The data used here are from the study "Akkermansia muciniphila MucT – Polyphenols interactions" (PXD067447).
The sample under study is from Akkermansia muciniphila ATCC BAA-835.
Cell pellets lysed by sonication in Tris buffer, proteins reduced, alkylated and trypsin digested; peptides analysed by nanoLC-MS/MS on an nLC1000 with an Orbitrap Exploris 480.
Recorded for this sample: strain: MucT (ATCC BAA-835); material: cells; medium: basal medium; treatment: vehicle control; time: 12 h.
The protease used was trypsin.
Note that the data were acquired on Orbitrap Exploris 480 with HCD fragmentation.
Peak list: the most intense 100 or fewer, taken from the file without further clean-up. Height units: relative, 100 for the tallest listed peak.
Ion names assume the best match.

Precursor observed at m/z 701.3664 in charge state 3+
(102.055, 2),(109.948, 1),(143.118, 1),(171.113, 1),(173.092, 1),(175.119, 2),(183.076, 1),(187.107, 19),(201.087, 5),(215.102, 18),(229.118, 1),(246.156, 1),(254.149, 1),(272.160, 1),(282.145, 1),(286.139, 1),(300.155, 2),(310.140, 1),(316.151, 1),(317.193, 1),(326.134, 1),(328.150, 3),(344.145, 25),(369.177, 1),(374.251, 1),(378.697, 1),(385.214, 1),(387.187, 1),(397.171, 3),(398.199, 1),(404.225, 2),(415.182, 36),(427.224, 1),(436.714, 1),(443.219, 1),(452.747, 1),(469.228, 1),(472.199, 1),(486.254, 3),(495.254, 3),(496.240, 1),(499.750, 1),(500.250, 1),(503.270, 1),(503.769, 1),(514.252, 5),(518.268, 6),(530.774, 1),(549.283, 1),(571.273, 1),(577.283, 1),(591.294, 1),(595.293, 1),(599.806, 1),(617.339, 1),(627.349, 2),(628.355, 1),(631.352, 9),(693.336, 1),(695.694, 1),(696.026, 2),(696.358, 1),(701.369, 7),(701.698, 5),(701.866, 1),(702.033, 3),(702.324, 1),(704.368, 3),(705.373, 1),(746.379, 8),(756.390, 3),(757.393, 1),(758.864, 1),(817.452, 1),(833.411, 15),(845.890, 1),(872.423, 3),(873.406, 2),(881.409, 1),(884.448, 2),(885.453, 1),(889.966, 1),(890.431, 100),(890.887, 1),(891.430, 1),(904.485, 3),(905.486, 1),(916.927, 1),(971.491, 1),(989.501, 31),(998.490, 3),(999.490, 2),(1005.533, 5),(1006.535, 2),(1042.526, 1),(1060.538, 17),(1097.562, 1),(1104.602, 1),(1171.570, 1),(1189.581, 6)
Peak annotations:
- y1, 175.12
- y2, 246.16
- y3, 374.25
- y5, 617.34
- y6, 704.37
- y7, 817.45
- y8, 904.49
- y8 2+, 452.75
- y9, 1005.53
- y9 2+, 503.27
- y10, 1104.60
- b5, 627.35
- b6, 756.39
- b6 2+, 378.70
- b7, 884.45
- b8, 998.49
- b8 2+, 499.75
- b9, 1097.56
- b9 2+, 549.28
- b10 2+, 599.81
- b10-NH3 2+, 591.29
- precursor-NH3 3+, 695.69
- precursor 3+, 701.37
- E immonium, 102.06
- b8 2+ M+1, 500.25
- y9 2+ M+1, 503.77
- b5 M+1, 628.36
- precursor-NH3 3+ M+1, 696.03
- precursor-NH3 3+ M+2, 696.36
- precursor 3+ M+1, 701.70
- precursor 3+ M+2, 702.03
- y6 M+1, 705.37
- b6 M+1, 757.39
- b7 M+1, 885.45
- y8 M+1, 905.49
- b8 M+1, 999.49
- y9 M+1, 1006.54
Sequence: RVEELEQNVTSLSQDKAR
Posterior probability: 90%
Runners-up: none found
Chemical formula: C86H148N28O33; Precursor error: +0.5 ppm; Intensity explained: 15%; Bonds covered: 12 of 17; From protein: Tetratricopeptide TPR_2 repeat protein (Amuc_1943, B2UNP0); Position in protein: 257-274; Order not shown by the fragments: R1-L5, Q14-D15
Probably co-isolated: DVEAVGSDINSAAR, 2+, precursor 702.34. Ions: b2 215.10, y3 317.19, b3 344.15, y4 404.23, b4 415.18, b5 514.25, y5 518.27, b6 571.27, y6 631.35, y7 746.38, y8 833.41, y9 890.43, y10 989.50, y11 1060.54, y12 1189.58